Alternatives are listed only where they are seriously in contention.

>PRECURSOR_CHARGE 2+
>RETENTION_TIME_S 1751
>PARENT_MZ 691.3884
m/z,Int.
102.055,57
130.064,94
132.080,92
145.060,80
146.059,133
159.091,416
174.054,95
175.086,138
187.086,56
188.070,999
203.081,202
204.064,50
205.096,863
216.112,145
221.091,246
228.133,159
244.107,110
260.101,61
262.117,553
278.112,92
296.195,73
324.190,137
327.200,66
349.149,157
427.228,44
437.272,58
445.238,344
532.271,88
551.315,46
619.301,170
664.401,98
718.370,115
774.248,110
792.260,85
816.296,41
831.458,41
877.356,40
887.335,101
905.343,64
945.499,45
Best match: [Gln->pyro-Glu]-QLVLNLVSSPGSGK
How sure: very strong, 99%
Modifications: cyclisation to pyroglutamate on the N-terminus | Error: +0.7 ppm | Intensity explained: 19% | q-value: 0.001 | Precursor neutral mass: 1380.762 Da
Peak labels:
* 296.195 = a3
* 324.190 = b3
* 427.228 = y5-H2O
* 437.272 = b4
* 445.238 = y5
* 532.271 = y6
* 551.315 = b5
* 619.301 = y7
* 664.401 = b6
* 718.370 = y8
* 831.458 = y9
* 945.499 = y10

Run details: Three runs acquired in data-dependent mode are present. Digested with trypsin. Fragment ions were generated by HCD.